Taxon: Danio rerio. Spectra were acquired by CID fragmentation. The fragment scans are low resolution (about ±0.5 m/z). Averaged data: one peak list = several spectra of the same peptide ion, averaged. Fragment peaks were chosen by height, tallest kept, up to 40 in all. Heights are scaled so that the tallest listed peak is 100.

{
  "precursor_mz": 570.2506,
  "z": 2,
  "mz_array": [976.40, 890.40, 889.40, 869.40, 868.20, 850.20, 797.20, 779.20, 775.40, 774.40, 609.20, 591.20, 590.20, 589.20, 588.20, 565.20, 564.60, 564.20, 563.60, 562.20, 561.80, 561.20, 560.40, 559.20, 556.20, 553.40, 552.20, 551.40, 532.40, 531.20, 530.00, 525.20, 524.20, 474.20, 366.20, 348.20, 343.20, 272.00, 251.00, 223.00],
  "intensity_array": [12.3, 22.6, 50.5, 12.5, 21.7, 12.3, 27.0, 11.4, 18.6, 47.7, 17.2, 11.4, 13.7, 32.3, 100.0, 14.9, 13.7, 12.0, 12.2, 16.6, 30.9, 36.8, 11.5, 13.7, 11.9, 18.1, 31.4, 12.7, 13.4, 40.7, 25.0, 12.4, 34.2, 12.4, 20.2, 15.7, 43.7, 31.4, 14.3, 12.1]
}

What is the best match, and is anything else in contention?
YSDWGGMAPR, probability 99%

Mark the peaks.
a2 223.00; b2 251.00; y2 272.00; y3 343.20; b3 366.20; y4 474.20; a4 524.20; y5 531.20; b4 552.20; parent-H2O^2 561.20; y6 588.20; y6 M+1 589.20; b5 609.20; y7 774.40; y7 M+1 775.40; b7-H2O 779.20; b7 797.20; b8-H2O 850.20; b8 868.20; y8 889.40; y8 M+1 890.40; y9 976.40

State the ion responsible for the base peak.
m/z 588.20 = y6; the last 6 residues (GGMAPR), charge 1+.

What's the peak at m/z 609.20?
That's b5 at m/z 609.20, in other words the first 5 residues (YSDWG), charge 1+.